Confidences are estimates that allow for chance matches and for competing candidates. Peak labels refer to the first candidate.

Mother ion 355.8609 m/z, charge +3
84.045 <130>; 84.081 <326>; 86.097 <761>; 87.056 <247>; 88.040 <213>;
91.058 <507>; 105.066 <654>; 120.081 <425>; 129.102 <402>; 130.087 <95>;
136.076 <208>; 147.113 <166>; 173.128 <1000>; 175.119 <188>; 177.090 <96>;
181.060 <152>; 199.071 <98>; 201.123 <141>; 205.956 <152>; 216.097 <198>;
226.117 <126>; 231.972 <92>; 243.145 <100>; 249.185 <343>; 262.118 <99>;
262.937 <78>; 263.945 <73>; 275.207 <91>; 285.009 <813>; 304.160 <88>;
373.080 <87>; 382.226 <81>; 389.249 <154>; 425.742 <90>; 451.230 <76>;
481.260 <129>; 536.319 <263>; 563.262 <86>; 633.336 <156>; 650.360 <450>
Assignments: 84.045 [Imm-Q-NH3], 84.081 [Imm-K-NH3], 86.097 [Imm-L/I], 87.056 [Imm-N], 120.081 [Imm-F], 129.102 [y1-H2O], 130.087 [y1-NH3], 147.113 [y1], 199.071 [b2-NH3], 216.097 [b2], 275.207 [y2], 382.226 [y6++], 389.249 [y3], 425.742 [y7++], 451.230 [b8-H2O++], 481.260 [y8-NH3++], 536.319 [y4], 633.336 [y5-NH3], 650.360 [y5]
Best hit: SQSLNFNKK
How sure: secure, 99%
Modified residues: none
Elemental formula: C46H76N14O15
Calculated monoisotopic mass: 1064.5615 Da
From protein: Arrestin-related trafficking adapter 6 (ALY1, P36117)
Position in protein: 822-830
Organism: Saccharomyces cerevisiae

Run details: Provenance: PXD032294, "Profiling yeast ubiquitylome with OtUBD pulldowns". Species sampled: Saccharomyces cerevisiae. Experimental condition: material: whole cell lysate, affinity pulldown eluate; medium: YPD; time: mid-exponential phase. The peptides come from proteins digested with trypsin. The instrument used was Q Exactive.